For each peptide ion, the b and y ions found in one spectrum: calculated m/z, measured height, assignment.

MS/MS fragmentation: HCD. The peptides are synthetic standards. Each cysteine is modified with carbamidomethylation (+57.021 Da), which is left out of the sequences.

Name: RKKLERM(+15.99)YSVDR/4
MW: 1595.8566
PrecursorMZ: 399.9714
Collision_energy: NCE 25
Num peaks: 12
175.12 50 y1
207.15 50 b3(2+)
263.69 33 b4(2+)
285.20 17 b2
290.15 50 y2
389.21 100 y3
403.56 67 b9(3+)
413.30 17 b3
474.92 17 b11(3+)
476.25 33 y4
536.25 67 y8(2+)
592.79 67 y9(2+)

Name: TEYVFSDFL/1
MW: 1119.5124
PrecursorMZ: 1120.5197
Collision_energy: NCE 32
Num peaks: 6
231.10 67 b2
279.17 12 y2
394.16 100 b3
493.23 23 b4
628.30 4 y5
640.30 6 b5

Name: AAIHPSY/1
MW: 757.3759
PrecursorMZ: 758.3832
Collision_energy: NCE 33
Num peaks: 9
182.08 1 y1
256.17 4 b3
269.11 7 y2
366.17 37 y3
393.22 100 b4
490.28 5 b5
503.22 16 y4
577.31 4 b6
616.31 2 y5

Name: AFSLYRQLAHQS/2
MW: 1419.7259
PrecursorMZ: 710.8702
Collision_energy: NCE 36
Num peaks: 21
106.05 4 y1
219.11 17 b2
234.11 12 y2
306.14 15 b3
371.17 19 y3
419.23 2 b4
433.73 3 b7(2+)
442.20 4 y4
555.29 2 y5
558.30 2 y9(2+)
594.32 5 b10(2+)
658.35 5 b11(2+)
738.39 12 b6
839.45 8 y7
866.45 18 b7
979.54 33 b8
1002.51 10 y8
1050.57 100 b9
1115.60 7 y9
1187.63 24 b10
1202.63 15 y10